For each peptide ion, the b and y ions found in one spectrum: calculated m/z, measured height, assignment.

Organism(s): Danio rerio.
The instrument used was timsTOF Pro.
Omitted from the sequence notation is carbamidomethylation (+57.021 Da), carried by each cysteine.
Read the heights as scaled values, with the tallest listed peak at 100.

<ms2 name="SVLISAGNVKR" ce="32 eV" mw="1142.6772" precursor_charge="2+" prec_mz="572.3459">
<MZ>187.108 300.192 303.214 402.282 413.276 500.308 516.325 571.345 573.347 628.366 644.384 731.416 742.409 841.478 844.500 957.584 1056.652</MZ>
<int>15 26 15 14 27 14 14 11 41 11 43 100 3 5 35 38 6</int>
<annotation>"b2" "b3" "y2" "y3" "b4" "b5" "y4" "b6" "y5" "b7" "y6" "y7" "b8" "b9" "y8" "y9" "y10"</annotation>
</ms2>

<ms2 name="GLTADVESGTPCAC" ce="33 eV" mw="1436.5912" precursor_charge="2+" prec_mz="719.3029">
<MZ>179.048 250.086 343.198 410.116 458.225 507.169 557.293 608.217 665.238 686.336 752.270 830.389 881.313 931.437 980.381 1166.445</MZ>
<int>30 21 16 16 7 100 16 30 30 33 36 19 17 19 40 15</int>
<annotation>"y1" "y2" "b4" "y3" "b5" "y4" "b6" "y5" "y6" "b7" "y7" "b9" "y8" "b10" "y9" "y11"</annotation>
</ms2>

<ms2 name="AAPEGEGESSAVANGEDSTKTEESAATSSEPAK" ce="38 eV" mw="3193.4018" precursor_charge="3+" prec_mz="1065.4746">
<MZ>315.203 369.177 426.198 431.219 444.245 531.277 555.241 612.262 618.309 718.349 719.357 741.305 768.873 790.394 812.389 828.337 861.431 869.903 915.369 934.424 948.463 962.935 986.406 994.938 1019.956 1055.475 1059.459 1085.475 1105.009 1140.527 1184.043 1203.015 1227.559 1270.555 1289.057 1320.591 1385.113 1413.623 1440.610 1478.145 1526.671</MZ>
<int>58 99 51 61 51 61 57 32 12 64 43 71 38 100 64 54 25 56 15 65 49 68 43 51 28 61 75 35 65 57 40 29 29 29 25 31 43 18 54 62 14</int>
<annotation>"y3" "b4" "b5" "y9^2+" "y4" "y5" "b6" "b7" "y6" "y14^2+" "y7" "b8" "y15^2+" "y8" "y16^2+" "b9" "y9" "y17^2+" "b10" "y18^2+" "y10" "y19^2+" "b11" "b21^2+" "y20^2+" "y21^2+" "b22^2+" "b12" "y22^2+" "y23^2+" "y24^2+" "b25^2+" "y25^2+" "b14" "b27^2+" "y27^2+" "y28^2+" "y29^2+" "b30^2+" "y30^2+" "y31^2+"</annotation>
</ms2>

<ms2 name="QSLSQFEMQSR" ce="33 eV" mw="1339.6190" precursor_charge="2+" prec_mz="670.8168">
<MZ>216.098 262.151 329.182 390.210 416.214 521.250 544.273 650.293 797.361 820.384 925.420 1012.452 1125.536 1212.568</MZ>
<int>81 96 67 85 71 33 81 60 100 26 60 85 26 64</int>
<annotation>"b2" "y2" "b3" "y3" "b4" "y4" "b5" "y5" "y6" "b7" "y7" "y8" "y9" "y10"</annotation>
</ms2>

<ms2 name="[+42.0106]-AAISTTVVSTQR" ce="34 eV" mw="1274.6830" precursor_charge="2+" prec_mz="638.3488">
<MZ>298.176 385.208 404.225 486.256 491.257 587.304 590.326 686.372 689.394 790.442 891.489 978.521 1091.605</MZ>
<int>54 30 29 23 100 24 49 10 53 43 39 38 11</int>
<annotation>"b3" "b4" "y3" "b5" "y4" "b6" "y5" "b7" "y6" "y7" "y8" "y9" "y10"</annotation>
</ms2>

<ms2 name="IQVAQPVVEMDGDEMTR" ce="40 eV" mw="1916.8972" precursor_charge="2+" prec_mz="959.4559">
<MZ>242.150 276.167 341.218 407.207 412.255 536.250 540.314 637.367 651.277 708.298 736.435 823.325 835.504 954.366 964.546 1083.408 1095.587 1182.477 1378.598</MZ>
<int>21 30 35 25 72 35 100 6 6 49 25 26 30 42 14 25 23 6 13</int>
<annotation>"b2" "y2" "b3" "y3" "b4" "y4" "b5" "b6" "y5" "y6" "b7" "y7" "b8" "y8" "b9" "y9" "b10" "y10" "y12"</annotation>
</ms2>

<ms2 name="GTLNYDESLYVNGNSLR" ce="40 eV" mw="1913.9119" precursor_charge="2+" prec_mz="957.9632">
<MZ>272.160 288.203 375.235 386.203 489.278 546.299 549.267 660.342 664.294 759.411 793.336 880.368 922.474 993.452 1035.558 1122.590 1156.516 1251.633 1255.584 1366.660 1369.627 1426.649 1529.723 1643.766</MZ>
<int>12 6 8 16 27 18 28 100 9 12 17 33 41 12 3 33 5 13 13 8 2 6 2 6</int>
<annotation>"b3" "y2" "y3" "b4" "y4" "y5" "b5" "y6" "b6" "y7" "b7" "b8" "y8" "b9" "y9" "y10" "b10" "y11" "b11" "y12" "b12" "b13" "y13" "y14"</annotation>
</ms2>

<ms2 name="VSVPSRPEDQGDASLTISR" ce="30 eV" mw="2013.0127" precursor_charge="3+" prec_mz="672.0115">
<MZ>262.151 286.176 375.235 383.229 476.283 589.367 626.362 634.299 669.818 676.399 713.334 747.436 816.403 852.457 862.463 864.929 914.463 919.484 957.979 967.484 1047.543</MZ>
<int>5 4 16 23 18 15 9 21 13 18 4 23 40 13 21 100 23 12 36 18 9</int>
<annotation>"y2" "b3" "y3" "b4" "y4" "y5" "b6" "b12^2+" "b13^2+" "y6" "b14^2+" "y7" "y15^2+" "b8" "y8" "y16^2+" "y17^2+" "y9" "y18^2+" "b9" "y10"</annotation>
</ms2>

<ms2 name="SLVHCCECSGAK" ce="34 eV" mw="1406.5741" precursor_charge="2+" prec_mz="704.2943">
<MZ>201.123 275.171 300.192 362.203 437.251 522.234 597.281 651.277 757.312 811.307 886.355 971.338 1108.397 1133.417 1190.439 1207.465 1261.476</MZ>
<int>33 65 34 18 70 100 87 42 8 58 29 62 35 27 10 37 19</int>
<annotation>"b2" "y3" "b3" "y4" "b4" "y5" "b5" "y6" "b6" "y7" "b7" "y8" "y9" "b9" "b10" "y10" "b11"</annotation>
</ms2>

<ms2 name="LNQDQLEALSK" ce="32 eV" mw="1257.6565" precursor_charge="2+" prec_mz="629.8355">
<MZ>234.145 347.229 356.193 418.266 471.220 547.309 599.278 660.393 712.362 788.451 841.405 903.478 912.442 1025.526 1031.537 1145.580</MZ>
<int>50 38 33 100 20 57 21 61 21 33 10 68 38 35 41 42</int>
<annotation>"y2" "y3" "b3" "y4" "b4" "y5" "b5" "y6" "b6" "y7" "b7" "y8" "b8" "b9" "y9" "y10"</annotation>
</ms2>

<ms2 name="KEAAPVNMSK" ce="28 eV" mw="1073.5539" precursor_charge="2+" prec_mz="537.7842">
<MZ>234.145 258.145 329.182 365.185 400.219 479.228 497.272 578.297 596.340 675.349 710.383 746.387 817.424 841.424 928.456 946.466</MZ>
<int>68 44 46 100 36 47 50 8 21 52 40 18 8 9 12 20</int>
<annotation>"y2" "b2" "b3" "y3" "b4" "y4" "b5" "y5" "b6" "y6" "b7" "y7" "y8" "b8" "b9" "y9"</annotation>
</ms2>

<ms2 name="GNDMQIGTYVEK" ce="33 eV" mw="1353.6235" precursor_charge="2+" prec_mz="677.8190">
<MZ>276.155 287.099 375.224 418.139 538.287 546.198 639.335 659.282 696.356 809.440 937.499 980.414 1068.539</MZ>
<int>32 58 44 84 31 52 71 69 100 69 73 29 39</int>
<annotation>"y2" "b3" "y3" "b4" "y4" "b5" "y5" "b6" "y6" "y7" "y8" "b9" "y9"</annotation>
</ms2>

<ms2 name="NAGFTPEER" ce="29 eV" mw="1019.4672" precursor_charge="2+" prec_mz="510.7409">
<MZ>243.109 304.162 390.177 433.204 491.225 530.257 588.278 631.305 778.373 835.394 906.432</MZ>
<int>7 25 36 43 40 35 35 100 67 88 7</int>
<annotation>"b3" "y2" "b4" "y3" "b5" "y4" "b6" "y5" "y6" "y7" "y8"</annotation>
</ms2>

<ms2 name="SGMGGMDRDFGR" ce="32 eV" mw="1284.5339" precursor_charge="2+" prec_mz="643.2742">
<MZ>333.123 379.209 390.144 494.236 521.185 636.212 650.337 765.364 792.313 896.404 907.340 1010.447</MZ>
<int>21 100 30 21 7 8 31 17 41 29 70 16</int>
<annotation>"b4" "y3" "b5" "y4" "b6" "b7" "y5" "y6" "b8" "y7" "b9" "y9"</annotation>
</ms2>